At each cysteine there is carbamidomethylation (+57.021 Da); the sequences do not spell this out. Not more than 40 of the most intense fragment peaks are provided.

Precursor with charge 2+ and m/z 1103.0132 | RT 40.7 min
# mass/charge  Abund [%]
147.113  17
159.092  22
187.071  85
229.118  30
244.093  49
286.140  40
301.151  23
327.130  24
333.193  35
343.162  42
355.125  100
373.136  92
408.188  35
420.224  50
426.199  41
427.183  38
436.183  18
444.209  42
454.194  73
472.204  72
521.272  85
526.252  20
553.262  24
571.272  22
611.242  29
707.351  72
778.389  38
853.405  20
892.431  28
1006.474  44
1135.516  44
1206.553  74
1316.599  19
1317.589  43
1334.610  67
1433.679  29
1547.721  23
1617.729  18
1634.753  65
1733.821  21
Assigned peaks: 147.113 y(1)+, 333.193 y(2)+, 420.224 y(3)+, 521.272 y(4)+, 707.351 y(5)+, 778.389 y(6)+, 892.431 y(7)+, 1006.474 y(8)+, 1135.516 y(9)+, 1206.553 y(10)+, 1334.610 y(11)+, 1433.679 y(12)+, 1547.721 y(13)+, 1634.753 y(14)+, 1733.821 y(15)+, 187.071 b(2)+, 244.093 b(3)+, 373.136 b(4)+, 472.204 b(5)+, 571.272 b(6)+, 1316.599 y(11)-H2O+, 1317.589 y(11)-NH3+, 1617.729 y(14)-NH3+, 355.125 b(4)-H2O+, 454.194 b(5)-H2O+, 553.262 b(6)-H2O+, 853.405 b(9)-H2O+, 444.209 a(5)+, 229.118 internal EV, 286.140 internal GEV, 301.151 internal VSN, 343.162 internal GGEV, 159.092 imm(W)
Assignment: EGGEVVSNVQAENNAWTSWK
Confidence in the match: 0.99
Next best: none in contention
Modified residues: none; Intensity explained: 88%; Observed mass: 2204.012 Da; Residues the ladder does not order: E1-G2

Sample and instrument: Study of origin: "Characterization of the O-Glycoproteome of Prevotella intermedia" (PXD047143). Taxonomy: Prevotella intermedia ATCC 25611 = DSM 20706. The peptides come from proteins digested with trypsin. Run on Orbitrap Fusion Lumos.